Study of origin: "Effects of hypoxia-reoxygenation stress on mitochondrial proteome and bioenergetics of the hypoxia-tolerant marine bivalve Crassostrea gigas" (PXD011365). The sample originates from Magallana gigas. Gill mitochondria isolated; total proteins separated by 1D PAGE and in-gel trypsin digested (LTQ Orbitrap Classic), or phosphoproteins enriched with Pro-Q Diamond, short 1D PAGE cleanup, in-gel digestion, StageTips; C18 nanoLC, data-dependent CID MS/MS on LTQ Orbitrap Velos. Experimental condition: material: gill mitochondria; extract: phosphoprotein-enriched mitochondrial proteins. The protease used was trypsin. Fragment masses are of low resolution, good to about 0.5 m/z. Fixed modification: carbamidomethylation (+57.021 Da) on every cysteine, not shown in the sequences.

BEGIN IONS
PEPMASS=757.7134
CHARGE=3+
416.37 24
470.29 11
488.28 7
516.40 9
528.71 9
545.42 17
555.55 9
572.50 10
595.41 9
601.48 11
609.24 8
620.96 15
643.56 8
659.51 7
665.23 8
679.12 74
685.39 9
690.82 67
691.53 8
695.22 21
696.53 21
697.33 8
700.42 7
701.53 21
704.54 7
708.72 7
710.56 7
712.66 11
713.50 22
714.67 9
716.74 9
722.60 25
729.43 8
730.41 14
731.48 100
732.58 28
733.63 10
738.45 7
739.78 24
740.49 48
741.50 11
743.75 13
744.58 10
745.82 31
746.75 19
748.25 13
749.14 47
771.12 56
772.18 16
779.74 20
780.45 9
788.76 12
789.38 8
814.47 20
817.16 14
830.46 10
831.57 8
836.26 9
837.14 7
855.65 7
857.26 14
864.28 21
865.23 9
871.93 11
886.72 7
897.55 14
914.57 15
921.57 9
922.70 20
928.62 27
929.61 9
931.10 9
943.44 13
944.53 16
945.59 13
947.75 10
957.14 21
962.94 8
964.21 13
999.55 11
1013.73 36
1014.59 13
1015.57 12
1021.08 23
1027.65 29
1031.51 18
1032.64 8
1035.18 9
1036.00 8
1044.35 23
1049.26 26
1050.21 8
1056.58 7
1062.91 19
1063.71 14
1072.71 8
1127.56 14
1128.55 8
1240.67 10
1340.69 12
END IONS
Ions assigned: y4 at 416.37; y5 at 545.42; y6 at 731.48; y7 at 830.46; y8 at 944.53; y9 at 1031.51; y17++ at 931.10; y19++ at 1044.35; b9 at 897.55; b11 at 1127.56; b12 at 1240.67; b12++ at 620.96; b15++ at 771.12; b17++ at 928.62; b18++ at 957.14; b19++ at 1013.73; b20++ at 1049.26; y6 iso1 at 732.58; y9 iso1 at 1032.64; b11 iso1 at 1128.55
Proposed sequence: ALPEASDNVTEISNVWEGLAR
Estimated confidence: 0.99
Mods: none
Theoretical neutral mass: 2270.1179 Da
Precursor mass error: +0.2 ppm
Intensity explained: 29%
Backbone bonds with an ion: 13 of 20
Observed mass: 2270.118 Da
Order not fixed by the main ion series: A1-L2, P3-E4, A5-V9, T10-E11